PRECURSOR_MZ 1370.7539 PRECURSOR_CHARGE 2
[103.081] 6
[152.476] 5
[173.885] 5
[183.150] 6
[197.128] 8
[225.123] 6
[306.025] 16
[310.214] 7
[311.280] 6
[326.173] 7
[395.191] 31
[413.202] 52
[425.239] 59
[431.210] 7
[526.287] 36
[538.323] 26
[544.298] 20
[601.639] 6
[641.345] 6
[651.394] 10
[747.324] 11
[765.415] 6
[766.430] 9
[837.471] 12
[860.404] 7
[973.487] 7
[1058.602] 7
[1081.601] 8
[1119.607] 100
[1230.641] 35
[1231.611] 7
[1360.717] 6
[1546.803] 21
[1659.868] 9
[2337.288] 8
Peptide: [Acetyl]-ISTSLPVLDLIDAIQPGSINYDLLK (toss-up)
Observed mass: 2739.493 Da
Peak assignments:
[103.081] 6 = unassigned
[152.476] 5 = unassigned
[173.885] 5 = unassigned
[183.150] 6 = unassigned
[197.128] 8 = internal PV
[225.123] 6 = b2-18
[306.025] 16 = unassigned
[310.214] 7 = unassigned
[311.280] 6 = unassigned
[326.173] 7 = b3-18
[395.191] 31 = unassigned
[413.202] 52 = b4-18
[425.239] 59 = internal PVLD
[431.210] 7 = b4
[526.287] 36 = b5-18
[538.323] 26 = internal PVLDL
[544.298] 20 = b5
[601.639] 6 = unassigned
[641.345] 6 = b6
[651.394] 10 = unassigned
[747.324] 11 = unassigned
[765.415] 6 = y6
[766.430] 9 = unassigned
[837.471] 12 = unassigned
[860.404] 7 = unassigned
[973.487] 7 = unassigned
[1058.602] 7 = unassigned
[1081.601] 8 = b10
[1119.607] 100 = y10
[1230.641] 35 = y11-17
[1231.611] 7 = unassigned
[1360.717] 6 = y12
[1546.803] 21 = y14
[1659.868] 9 = y15
[2337.288] 8 = unassigned

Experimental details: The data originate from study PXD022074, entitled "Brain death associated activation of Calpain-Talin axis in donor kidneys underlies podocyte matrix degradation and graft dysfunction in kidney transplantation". The sample originates from Homo sapiens. Sample details: run type: fraction series; material: kidney cortex biopsy, pooled; fraction: gel slice 11. The digest was prepared with trypsin. Mass spectrometer used: Q Exactive HF.